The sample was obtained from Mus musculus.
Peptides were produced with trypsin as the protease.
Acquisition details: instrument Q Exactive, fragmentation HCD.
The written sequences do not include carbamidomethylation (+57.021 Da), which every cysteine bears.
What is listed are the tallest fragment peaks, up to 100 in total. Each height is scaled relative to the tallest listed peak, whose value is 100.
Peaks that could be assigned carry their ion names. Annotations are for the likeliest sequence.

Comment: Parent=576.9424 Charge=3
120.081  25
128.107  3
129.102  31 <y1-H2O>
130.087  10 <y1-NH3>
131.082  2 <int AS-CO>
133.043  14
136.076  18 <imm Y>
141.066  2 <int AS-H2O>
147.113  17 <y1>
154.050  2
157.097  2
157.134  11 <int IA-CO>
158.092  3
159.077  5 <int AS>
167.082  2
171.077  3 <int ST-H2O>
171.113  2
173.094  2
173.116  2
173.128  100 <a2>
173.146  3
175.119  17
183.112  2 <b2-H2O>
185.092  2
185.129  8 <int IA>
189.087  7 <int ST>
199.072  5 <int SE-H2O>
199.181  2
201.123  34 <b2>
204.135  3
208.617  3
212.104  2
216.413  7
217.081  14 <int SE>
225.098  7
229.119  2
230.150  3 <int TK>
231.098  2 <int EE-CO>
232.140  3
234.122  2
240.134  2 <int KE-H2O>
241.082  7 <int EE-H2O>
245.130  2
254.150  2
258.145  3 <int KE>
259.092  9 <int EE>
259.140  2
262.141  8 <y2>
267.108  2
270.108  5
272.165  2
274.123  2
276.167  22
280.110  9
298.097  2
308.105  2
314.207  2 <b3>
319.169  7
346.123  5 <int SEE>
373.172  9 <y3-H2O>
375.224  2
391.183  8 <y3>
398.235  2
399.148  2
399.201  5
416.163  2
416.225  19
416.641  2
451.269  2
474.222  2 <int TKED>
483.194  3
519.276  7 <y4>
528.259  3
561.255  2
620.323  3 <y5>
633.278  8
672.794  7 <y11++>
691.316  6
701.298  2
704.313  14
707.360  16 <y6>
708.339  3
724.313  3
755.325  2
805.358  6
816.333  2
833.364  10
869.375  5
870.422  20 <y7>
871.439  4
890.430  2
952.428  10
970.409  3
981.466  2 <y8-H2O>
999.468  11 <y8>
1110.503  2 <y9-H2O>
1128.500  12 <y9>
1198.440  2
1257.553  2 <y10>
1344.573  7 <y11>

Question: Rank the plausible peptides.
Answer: SLIASEEEYSTKEDK - 99%

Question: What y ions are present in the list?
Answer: y1, y2, y3, y4, y5, y6, y7, y8, y9, y10 and y11.